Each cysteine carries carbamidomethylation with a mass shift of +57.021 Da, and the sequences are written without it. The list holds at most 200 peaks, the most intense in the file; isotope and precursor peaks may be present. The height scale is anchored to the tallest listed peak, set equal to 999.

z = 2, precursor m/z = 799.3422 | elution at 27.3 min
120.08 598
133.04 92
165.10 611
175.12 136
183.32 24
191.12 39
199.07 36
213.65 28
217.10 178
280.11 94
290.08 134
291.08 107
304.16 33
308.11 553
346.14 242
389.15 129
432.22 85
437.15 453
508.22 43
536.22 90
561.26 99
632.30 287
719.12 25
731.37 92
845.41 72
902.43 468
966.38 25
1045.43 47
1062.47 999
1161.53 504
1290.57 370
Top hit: FCEVCGNVAEQER [99%]
Chemical formula: C64H100N20O24S2; Calculated mass: 1596.6661 Da; Bonds covered: 11 of 12; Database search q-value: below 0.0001; Measured neutral mass: 1596.670 Da; Order not shown by the fragments: F1-C2
Peaks accounted for: 120.08 is imm(F), 133.04 is imm(C(cam)), 175.12 is y1, 280.11 is a2, 290.08 is int. CE, 304.16 is y2, 308.11 is b2, 389.15 is int. CEV, 432.22 is y3, 437.15 is b3, 536.22 is b4, 561.26 is y4, 632.30 is y5, 731.37 is y6, 845.41 is y7, 902.43 is y8, 966.38 is b8, 1045.43 is y9-NH3, 1062.47 is y9, 1161.53 is y10, 1290.57 is y11

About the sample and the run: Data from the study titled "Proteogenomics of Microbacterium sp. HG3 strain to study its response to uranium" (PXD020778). This one is from Microbacterium sp. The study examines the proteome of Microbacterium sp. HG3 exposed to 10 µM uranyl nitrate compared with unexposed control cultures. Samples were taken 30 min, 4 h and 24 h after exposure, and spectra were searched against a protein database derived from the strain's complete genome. Recorded for this sample: strain: HG3. For digestion, trypsin was used. Spectra were acquired on Q Exactive HF.